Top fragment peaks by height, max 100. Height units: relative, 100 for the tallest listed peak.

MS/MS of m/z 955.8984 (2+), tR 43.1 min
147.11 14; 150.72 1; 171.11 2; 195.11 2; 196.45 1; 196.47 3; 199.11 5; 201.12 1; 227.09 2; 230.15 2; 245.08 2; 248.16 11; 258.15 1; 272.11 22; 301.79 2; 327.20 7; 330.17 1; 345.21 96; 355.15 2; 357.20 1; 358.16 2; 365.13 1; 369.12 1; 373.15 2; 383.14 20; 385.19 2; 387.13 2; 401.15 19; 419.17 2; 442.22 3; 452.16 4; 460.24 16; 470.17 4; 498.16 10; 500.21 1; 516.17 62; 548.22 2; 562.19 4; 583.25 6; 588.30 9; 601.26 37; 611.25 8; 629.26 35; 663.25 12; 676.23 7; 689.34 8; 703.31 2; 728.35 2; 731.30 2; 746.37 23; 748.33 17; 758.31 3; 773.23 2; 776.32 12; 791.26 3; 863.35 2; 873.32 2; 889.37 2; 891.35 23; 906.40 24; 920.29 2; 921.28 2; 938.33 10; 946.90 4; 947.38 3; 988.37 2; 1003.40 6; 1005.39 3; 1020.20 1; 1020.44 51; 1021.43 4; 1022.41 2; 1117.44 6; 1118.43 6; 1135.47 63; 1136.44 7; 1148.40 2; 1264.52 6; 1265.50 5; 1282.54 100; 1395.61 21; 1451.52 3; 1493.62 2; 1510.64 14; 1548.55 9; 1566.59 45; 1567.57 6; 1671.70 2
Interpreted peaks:
ion	m/z
y1 +K	147.11
y2 +T	248.16
y3 +P	345.21
y4 +D	460.24
y5 +Q	588.30
y6 +T	689.34
y7 +G	746.37
y8 +C[Carbamidomethyl]	906.40
y9 +N	1020.44
y10 +D	1135.47
y11 +F	1282.54
y12 +I	1395.61
y13 +D	1510.64
b2 +C[Pyro-carbamidomethyl]K	272.11
b3 +E	401.15
b4 +D	516.17
b5 +I	629.26
b6 +F	776.32
b7 +D	891.35
b8 +N	1005.39
b13	1566.59
y2-H2O	230.15
y3-H2O	327.20
y4-H2O	442.22
y7-H2O	728.35
y8-NH3	889.37
y9-NH3	1003.40
y10-H2O	1117.44
y10-NH3	1118.43
y11-H2O	1264.52
y11-NH3	1265.50
y13-NH3	1493.62
b3-H2O	383.14
b4-H2O	498.16
b5-H2O	611.25
b6-H2O	758.31
b8-NH3	988.37
b9-NH3	1148.40
b13-H2O	1548.55
a3	373.15
a5	601.26
a6	748.33
precursor-H2O²⁺	946.90
precursor-NH3²⁺	947.38
internal PT-CO	171.11
internal PT	199.11
internal ED	245.08
internal KE	258.15
internal EDI	358.16
Candidate: C[Pyro-carbamidomethyl]KEDIFDNC[Carbamidomethyl]GTQDPTK
Est. probability: 0.75
Neutral mass: 1909.782 Da

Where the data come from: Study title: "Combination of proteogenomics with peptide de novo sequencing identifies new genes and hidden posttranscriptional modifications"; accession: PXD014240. The specimen is from Sordaria macrospora. Protease used: trypsin.